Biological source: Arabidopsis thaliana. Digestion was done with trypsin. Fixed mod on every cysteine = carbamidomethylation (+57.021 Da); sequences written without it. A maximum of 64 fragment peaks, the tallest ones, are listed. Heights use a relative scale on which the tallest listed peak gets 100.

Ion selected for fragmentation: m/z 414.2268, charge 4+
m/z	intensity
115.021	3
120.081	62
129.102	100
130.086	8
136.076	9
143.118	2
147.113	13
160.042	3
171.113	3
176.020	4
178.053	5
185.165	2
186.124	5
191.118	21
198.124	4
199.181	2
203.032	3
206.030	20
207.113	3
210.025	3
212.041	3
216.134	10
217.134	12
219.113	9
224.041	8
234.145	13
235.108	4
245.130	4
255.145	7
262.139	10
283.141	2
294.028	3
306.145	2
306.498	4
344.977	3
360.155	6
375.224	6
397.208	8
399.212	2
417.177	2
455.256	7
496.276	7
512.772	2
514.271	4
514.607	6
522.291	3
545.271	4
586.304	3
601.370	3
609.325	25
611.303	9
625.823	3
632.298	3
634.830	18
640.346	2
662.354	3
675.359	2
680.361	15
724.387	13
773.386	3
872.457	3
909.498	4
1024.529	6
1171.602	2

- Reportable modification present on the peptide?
  Yes, the peptide is modified: deamidation on N7.

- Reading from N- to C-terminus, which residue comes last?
  Lysine (K)

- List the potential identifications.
  IGSKPFN(deam)GKLDVYSK (high, 99%)

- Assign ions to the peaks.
  120.081 (imm F), 129.102 (y1-H2O), 130.086 (y1-NH3), 136.076 (imm Y), 143.118 (a2), 147.113 (y1), 171.113 (b2), 216.134 (y2-H2O), 234.145 (y2), 360.155 (int(PFN(deam))), 397.208 (y3), 417.177 (int(PFN(deam)G)), 455.256 (y8 2+), 496.276 (y4), 512.772 (y9 2+), 514.271 (y14 3+), 514.607 (y14 3+ isotope), 545.271 (int(PFN(deam)GK)), 586.304 (y10 2+), 611.303 (y5), 625.823 (y11-H2O 2+), 634.830 (y11 2+), 724.387 (y6), 909.498 (y8), 1024.529 (y9), 1171.602 (y10)